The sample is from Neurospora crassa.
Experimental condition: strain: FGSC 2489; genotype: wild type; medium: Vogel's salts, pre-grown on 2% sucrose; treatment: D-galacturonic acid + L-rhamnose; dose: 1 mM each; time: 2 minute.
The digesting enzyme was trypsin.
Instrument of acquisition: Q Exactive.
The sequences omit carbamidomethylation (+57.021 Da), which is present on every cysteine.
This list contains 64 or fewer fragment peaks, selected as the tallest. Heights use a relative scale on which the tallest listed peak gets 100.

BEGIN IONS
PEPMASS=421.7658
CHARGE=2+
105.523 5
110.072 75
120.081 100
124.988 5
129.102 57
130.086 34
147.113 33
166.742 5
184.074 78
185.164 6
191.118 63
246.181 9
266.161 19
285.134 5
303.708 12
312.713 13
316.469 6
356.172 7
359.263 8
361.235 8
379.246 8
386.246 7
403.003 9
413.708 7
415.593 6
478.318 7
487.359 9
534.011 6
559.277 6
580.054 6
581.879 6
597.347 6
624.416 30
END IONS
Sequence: AFHKLVK
P(correct): 99%
Elemental formula: C41H67N11O8; Calculated mass: 841.5174 Da; Precursor error: -0.4 ppm; Explained intensity: 73%; Bond coverage: 6 of 6; Source protein: Large ribosomal subunit protein uL18 (rpl-5, O59953); Position in protein: 2-8; Observed mass: 841.517 Da; Order not fixed by the main ion series: none
What each peak is:
Imm-H	110.072
Imm-F	120.081
y1-H2O	129.102
y1-NH3	130.086
y1	147.113
a2	191.118
y2	246.181
int(HK)	266.161
int(FH)	285.134
y5^2+	312.713
b3	356.172
y3	359.263
int(HKL)	379.246
y6^2+	386.246
y4	487.359
b5	597.347
y5	624.416